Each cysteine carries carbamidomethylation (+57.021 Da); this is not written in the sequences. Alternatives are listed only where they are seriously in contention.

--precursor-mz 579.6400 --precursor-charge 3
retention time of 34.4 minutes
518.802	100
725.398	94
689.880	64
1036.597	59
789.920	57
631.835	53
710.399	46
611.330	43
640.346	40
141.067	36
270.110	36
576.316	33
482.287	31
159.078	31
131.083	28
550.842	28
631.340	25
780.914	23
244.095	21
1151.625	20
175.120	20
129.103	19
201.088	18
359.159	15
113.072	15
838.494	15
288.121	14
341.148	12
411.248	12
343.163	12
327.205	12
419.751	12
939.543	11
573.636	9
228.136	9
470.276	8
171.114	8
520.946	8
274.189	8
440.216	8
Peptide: GTEAVQDPTKVEAHVR
Est. probability: 99%
Modified residues: none
Formula: C73H121N23O26
Calculated monoisotopic mass: 1735.8853 Da
Mass error: +7.4 ppm
Share of listed intensity explained: 94%
Cleavages seen: 14 of 15
Protein match: U4/U6 small nuclear ribonucleoprotein Prp3 (PRPF3, O43395)
Taxon: Homo sapiens
Neutral mass: 1735.898 Da
Order taken from the database: G1-T2
Ions assigned:
518.802,y9²⁺
725.398,y13²⁺
689.880,y12²⁺
1036.597,y9
789.920,y14²⁺
631.835,y11-NH3²⁺
710.399,y6
611.330,y5
640.346,y11²⁺
141.067,b2-H2O
270.110,b3-H2O
576.316,y10²⁺
482.287,y4
159.078,b2
131.083,a2
631.340,y11-H2O²⁺
780.914,y14-H2O²⁺
244.095,int(QD)
1151.625,y10
175.120,y1
201.088,int(EA)
359.159,b4
838.494,y7
288.121,b3
341.148,b4-H2O
411.248,y3
343.163,int(VQD)
327.205,int(PTK)
419.751,y7²⁺
939.543,y8
573.636,parent-H2O³⁺
228.136,int(VQ)
470.276,y8²⁺
171.114,int(AV)
274.189,y2
440.216,b5-H2O

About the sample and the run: Taxon: Homo sapiens. Dissociation method: HCD.